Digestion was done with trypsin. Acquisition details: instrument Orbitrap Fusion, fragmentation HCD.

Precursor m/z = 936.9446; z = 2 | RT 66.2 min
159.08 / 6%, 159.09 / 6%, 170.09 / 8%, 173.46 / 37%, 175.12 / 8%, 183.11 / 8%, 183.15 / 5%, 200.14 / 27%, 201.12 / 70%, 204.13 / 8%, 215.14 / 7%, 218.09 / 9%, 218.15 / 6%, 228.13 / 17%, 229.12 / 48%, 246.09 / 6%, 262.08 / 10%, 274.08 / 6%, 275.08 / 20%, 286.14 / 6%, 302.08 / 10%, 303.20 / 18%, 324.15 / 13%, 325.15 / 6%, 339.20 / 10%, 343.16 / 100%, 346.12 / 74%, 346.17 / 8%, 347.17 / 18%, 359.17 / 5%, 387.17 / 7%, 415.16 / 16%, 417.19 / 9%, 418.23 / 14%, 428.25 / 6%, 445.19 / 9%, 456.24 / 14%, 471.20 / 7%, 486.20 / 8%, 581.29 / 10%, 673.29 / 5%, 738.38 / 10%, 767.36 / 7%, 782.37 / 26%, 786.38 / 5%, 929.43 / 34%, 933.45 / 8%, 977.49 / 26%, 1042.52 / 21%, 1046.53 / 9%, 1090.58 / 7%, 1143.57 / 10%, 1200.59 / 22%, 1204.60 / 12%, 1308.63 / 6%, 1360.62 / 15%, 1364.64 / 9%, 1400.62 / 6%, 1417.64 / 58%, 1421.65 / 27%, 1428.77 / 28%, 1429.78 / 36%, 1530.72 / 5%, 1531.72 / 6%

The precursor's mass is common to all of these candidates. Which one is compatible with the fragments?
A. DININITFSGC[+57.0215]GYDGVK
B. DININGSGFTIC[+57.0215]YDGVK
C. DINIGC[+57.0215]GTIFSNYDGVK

DINIGC[+57.0215]GTIFSNYDGVK, option C. The counts of b and y ions that match are 8 for A, 8 for B and 15 for C.

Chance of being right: 99%
Peak annotations:
mz,ion
343.16,b3
201.12,a2
1417.64,y13
229.12,b2
929.43,y8
200.14,int IN-CO
782.37,y7
1200.59,y11
1042.52,y9
275.08,int GC[+57.0215]G
303.20,y3
228.13,int IN
1360.62,y12
418.23,y4
456.24,b4
1143.57,y10
581.29,y5
445.19,int NIGC[+57.0215]
215.14,int TI
1531.72,y14 iso1
1400.62,y13-NH3
159.08,int GT
325.15,b3-H2O
428.25,a4
673.29,b6
1530.72,y14